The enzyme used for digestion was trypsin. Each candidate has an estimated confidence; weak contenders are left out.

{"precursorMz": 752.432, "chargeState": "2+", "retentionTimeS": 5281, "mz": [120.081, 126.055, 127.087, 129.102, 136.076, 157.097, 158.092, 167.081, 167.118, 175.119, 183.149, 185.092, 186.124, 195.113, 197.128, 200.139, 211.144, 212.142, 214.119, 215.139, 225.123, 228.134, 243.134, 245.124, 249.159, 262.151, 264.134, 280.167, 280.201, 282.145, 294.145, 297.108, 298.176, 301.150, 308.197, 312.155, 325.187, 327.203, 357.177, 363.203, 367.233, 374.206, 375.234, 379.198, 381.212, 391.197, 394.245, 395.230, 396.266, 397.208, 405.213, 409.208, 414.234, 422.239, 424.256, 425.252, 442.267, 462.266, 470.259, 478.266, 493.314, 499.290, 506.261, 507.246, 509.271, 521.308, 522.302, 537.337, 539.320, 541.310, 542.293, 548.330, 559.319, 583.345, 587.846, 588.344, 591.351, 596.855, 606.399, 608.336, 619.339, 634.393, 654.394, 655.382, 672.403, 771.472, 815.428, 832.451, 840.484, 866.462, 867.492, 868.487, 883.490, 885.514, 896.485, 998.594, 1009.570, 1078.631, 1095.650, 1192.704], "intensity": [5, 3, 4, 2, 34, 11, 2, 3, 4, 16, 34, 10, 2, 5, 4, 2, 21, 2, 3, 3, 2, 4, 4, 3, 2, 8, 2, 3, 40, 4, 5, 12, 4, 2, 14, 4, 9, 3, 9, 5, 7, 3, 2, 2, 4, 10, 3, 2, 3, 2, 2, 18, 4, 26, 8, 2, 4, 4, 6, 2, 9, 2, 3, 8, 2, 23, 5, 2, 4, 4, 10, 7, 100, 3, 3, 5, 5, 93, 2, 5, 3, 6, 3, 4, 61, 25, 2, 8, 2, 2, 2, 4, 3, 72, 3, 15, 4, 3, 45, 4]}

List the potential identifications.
{"[-17.0265]-QISPPINVLPSLSR": "99%"}

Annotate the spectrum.
157.097 SP-CO internal | 158.092 y1-NH3 | 167.081 SP-H2O internal | 167.118 PP-CO internal | 175.119 y1 | 183.149 PI-CO internal | 185.092 SP internal | 186.124 NV-CO internal | 195.113 PP internal | 197.128 a2 | 200.139 IN-CO internal | 211.144 PI internal | 214.119 NV internal | 225.123 b2 | 228.134 IN internal | 245.124 y2-NH3 | 262.151 y2 | 264.134 SPP-H2O internal | 280.167 ISP-H2O internal | 282.145 SPP internal | 294.145 b3-H2O | 298.176 ISP internal | 308.197 PPI internal | 312.155 b3 | 325.187 PIN internal | 327.203 INV internal | 375.234 y3 | 381.212 a4 | 391.197 b4-H2O | 395.230 ISPP internal | 409.208 b4 | 422.239 PPIN internal | 424.256 PINV internal | 462.266 y4 | 478.266 a5 | 506.261 b5 | 521.308 PPINV internal | 537.337 PINVL internal | 539.320 y10-H2O²⁺ | 541.310 y5-H2O | 542.293 y5-NH3 | 548.330 y10²⁺ | 559.319 y5 | 587.846 y11-H2O²⁺ | 588.344 y11-NH3²⁺ | 591.351 a6 | 596.855 y11²⁺ | 619.339 b6 | 634.393 PPINVL internal | 654.394 y6-H2O | 655.382 y6-NH3 | 672.403 y6 | 771.472 y7 | 815.428 b8-NH3 | 832.451 b8 | 868.487 y8-NH3 | 885.514 y8 | 998.594 y9 | 1078.631 y10-NH3 | 1095.650 y10 | 1192.704 y11

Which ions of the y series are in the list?
y1, y2, y3, y4, y5, y6, y7, y8, y9, y10 and y11.

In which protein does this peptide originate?
Vacuolar proton pump subunit B (PTSG_07986, F2UGX4, Salpingoeca rosetta), residues 370 to 383.